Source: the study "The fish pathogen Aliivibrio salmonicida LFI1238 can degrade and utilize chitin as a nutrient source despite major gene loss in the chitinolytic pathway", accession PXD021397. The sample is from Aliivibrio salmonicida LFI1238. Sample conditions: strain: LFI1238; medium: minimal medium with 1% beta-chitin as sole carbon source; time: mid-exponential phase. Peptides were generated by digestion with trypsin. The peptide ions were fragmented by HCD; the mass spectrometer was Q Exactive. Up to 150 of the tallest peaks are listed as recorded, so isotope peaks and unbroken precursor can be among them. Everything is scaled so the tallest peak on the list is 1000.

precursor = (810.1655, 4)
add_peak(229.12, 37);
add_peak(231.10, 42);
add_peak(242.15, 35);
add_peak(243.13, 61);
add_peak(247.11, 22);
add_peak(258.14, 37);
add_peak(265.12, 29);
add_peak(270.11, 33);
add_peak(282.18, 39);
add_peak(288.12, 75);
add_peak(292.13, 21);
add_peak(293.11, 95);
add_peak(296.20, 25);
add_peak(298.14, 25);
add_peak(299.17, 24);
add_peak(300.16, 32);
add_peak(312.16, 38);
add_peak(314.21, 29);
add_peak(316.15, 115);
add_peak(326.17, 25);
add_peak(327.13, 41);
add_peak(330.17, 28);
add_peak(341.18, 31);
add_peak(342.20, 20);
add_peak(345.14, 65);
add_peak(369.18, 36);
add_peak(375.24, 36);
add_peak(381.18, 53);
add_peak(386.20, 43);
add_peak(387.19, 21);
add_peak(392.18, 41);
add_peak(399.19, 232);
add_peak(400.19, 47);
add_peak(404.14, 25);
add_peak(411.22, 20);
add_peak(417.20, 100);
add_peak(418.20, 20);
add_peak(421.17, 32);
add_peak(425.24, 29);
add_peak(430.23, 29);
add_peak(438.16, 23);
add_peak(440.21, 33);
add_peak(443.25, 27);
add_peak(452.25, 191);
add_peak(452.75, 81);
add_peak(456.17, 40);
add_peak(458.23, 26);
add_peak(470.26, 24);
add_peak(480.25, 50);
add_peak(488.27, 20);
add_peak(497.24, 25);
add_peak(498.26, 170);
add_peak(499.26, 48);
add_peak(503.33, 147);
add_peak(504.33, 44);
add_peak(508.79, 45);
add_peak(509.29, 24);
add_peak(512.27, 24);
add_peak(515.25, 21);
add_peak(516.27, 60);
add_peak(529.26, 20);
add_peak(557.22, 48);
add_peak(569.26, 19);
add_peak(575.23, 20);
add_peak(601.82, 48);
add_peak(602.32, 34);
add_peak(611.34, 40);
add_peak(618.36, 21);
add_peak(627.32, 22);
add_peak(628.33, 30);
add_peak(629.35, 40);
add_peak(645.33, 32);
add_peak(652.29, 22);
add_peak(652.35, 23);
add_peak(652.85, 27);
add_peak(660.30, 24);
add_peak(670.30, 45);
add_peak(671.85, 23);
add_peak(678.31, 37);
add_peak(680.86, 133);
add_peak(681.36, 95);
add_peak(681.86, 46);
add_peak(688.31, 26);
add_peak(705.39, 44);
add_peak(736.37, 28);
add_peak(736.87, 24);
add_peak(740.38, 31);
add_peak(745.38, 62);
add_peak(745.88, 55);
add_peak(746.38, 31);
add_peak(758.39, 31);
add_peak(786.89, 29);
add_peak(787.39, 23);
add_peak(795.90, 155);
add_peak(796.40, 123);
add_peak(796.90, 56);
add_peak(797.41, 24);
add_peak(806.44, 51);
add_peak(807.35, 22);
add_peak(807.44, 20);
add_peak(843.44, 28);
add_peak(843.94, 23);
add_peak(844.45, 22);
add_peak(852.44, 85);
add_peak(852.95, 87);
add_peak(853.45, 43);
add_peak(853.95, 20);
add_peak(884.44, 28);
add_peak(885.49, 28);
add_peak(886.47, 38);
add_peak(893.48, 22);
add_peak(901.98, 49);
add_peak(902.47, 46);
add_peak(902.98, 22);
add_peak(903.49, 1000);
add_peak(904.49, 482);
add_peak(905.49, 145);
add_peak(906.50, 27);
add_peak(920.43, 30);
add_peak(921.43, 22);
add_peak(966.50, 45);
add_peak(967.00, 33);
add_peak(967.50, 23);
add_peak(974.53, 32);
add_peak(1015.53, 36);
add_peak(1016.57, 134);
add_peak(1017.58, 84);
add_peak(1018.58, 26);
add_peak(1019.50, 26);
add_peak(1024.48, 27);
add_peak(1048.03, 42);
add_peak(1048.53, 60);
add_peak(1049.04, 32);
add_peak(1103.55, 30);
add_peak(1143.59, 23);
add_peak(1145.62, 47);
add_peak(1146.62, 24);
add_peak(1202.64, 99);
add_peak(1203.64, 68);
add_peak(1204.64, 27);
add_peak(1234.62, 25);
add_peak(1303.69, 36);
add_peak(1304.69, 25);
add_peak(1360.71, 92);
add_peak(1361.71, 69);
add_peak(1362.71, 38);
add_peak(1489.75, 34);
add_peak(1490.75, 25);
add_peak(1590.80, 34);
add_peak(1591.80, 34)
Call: SEVTVLESGLQYEVLTEGTGEIPTSDKTVR
Conf.: 99%
Lower-ranked matches: none in contention
Chemical formula: C139H229N35O53; Theoretical neutral mass: 3236.6300 Da; Precursor error: +0.9 ppm; Bond coverage: 23 of 29; Precursor neutral mass: 3236.633 Da
Peak annotations: 375.24 is y3, 503.33 is y4, 618.36 is y5, 705.39 is y6, 806.44 is y7, 903.49 is y8, 452.25 is y8^2, 1016.57 is y9, 508.79 is y9^2, 1145.62 is y10, 1202.64 is y11, 601.82 is y11^2, 1303.69 is y12, 652.35 is y12^2, 1360.71 is y13, 680.86 is y13^2, 1489.75 is y14, 745.38 is y14^2, 1590.80 is y15, 795.90 is y15^2, 852.44 is y16^2, 901.98 is y17^2, 966.50 is y18^2, 1048.03 is y19^2, 316.15 is b3, 417.20 is b4, 516.27 is b5, 629.35 is b6, 758.39 is b7, 1015.53 is b10, 1143.59 is b11, 671.85 is y13-H2O^2, 736.37 is y14-H2O^2, 786.89 is y15-H2O^2, 843.44 is y16-H2O^2, 1103.55 is y20-NH3^2, 298.14 is b3-H2O, 399.19 is b4-H2O, 498.26 is b5-H2O, 611.34 is b6-H2O, 740.38 is b7-H2O, 884.44 is b9-H2O, 488.27 is a5, 229.12 is internal EV, 231.10 is internal TE, 242.15 is internal LQ, 243.13 is internal LE, 258.14 is internal SGL, 265.12 is internal YE-CO, 270.11 is internal TEG-H2O, 288.12 is internal TEG, 292.13 is internal QY, 293.11 is internal YE, 296.20 is internal TVL-H2O, 299.17 is internal GLQ, 300.16 is internal GEI, 312.16 is internal EVT-H2O, 314.21 is internal TVL, 330.17 is internal EVT, 342.20 is internal VLE, 345.14 is internal EGTG, 386.20 is internal SGLQ, 387.19 is internal LESG, 392.18 is internal YEV, 421.17 is internal QYE, 443.25 is internal TVLE, 529.26 is internal PTSDK, 400.19 is b4-H2O+i, 418.20 is b4+i, 452.75 is y8^2+i, 499.26 is b5-H2O+i, 504.33 is y4+i, 509.29 is y9^2+i, 602.32 is y11^2+i, 652.85 is y12^2+i, 681.36 is y13^2+i, 681.86 is y13^2+2i, 736.87 is y14-H2O^2+i, 745.88 is y14^2+i, 746.38 is y14^2+2i, 787.39 is y15-H2O^2+i, 796.40 is y15^2+i, 796.90 is y15^2+2i, 797.41 is y15^2+3i, 807.44 is y7+i, 843.94 is y16-H2O^2+i, 844.45 is y16-H2O^2+2i, 852.95 is y16^2+i, 853.45 is y16^2+2i, 853.95 is y16^2+3i, 902.47 is y17^2+i, 902.98 is y17^2+2i, 904.49 is y8+i, 905.49 is y8+2i, 906.50 is y8+3i, 967.00 is y18^2+i, 967.50 is y18^2+2i, 1017.58 is y9+i, 1018.58 is y9+2i, 1048.53 is y19^2+i, 1049.04 is y19^2+2i, 1146.62 is y10+i, 1203.64 is y11+i, 1204.64 is y11+2i, 1304.69 is y12+i, 1361.71 is y13+i, 1362.71 is y13+2i, 1490.75 is y14+i, 1591.80 is y15+i